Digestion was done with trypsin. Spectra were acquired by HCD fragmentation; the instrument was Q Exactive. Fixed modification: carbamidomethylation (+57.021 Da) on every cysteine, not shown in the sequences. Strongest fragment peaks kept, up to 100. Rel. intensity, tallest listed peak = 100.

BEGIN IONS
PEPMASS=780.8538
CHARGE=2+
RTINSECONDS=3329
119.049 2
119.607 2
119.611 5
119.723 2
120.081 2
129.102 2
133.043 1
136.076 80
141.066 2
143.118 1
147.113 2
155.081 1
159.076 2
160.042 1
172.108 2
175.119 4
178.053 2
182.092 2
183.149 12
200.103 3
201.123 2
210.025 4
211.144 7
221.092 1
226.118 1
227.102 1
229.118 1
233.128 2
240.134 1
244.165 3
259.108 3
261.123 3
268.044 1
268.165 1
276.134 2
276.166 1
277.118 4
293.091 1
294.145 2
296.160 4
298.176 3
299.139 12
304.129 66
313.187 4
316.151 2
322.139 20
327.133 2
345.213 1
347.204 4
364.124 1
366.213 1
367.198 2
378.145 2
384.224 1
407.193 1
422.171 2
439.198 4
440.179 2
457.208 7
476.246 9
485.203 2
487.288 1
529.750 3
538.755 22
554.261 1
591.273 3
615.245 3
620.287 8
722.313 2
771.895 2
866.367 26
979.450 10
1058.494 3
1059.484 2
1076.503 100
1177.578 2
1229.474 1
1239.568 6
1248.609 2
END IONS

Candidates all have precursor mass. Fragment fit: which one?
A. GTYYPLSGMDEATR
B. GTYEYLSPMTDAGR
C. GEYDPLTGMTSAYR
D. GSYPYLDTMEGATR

Option A.

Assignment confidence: near certain, 99%
Annotated peaks: {"y(10)": 1076.503, "Y immonium": 136.076, "b(3)-H2O": 304.129, "y(8)": 866.367, "y(10)^2+": 538.755, "b(3)": 322.139, "internal PL-CO": 183.149, "internal YY-CO": 299.139, "y(9)": 979.450, "y(4)": 476.246, "y(11)^2+": 620.287, "a(4)": 457.208, "internal PL": 211.144, "y(11)": 1239.568, "y(3)": 347.204, "y(1)": 175.119, "y(10)-H2O^2+": 529.750, "y(10)-H2O": 1058.494, "internal PLS": 298.176, "y(5)": 591.273, "internal YP": 261.123, "y(6)": 722.313, "internal LS": 201.123, "y(10)-NH3": 1059.484, "b(4)": 485.203, "b(2)": 159.076, "internal YP-CO": 233.128, "a(3)": 294.145, "b(2)-H2O": 141.066, "internal YY": 327.133, "y(2)": 276.166}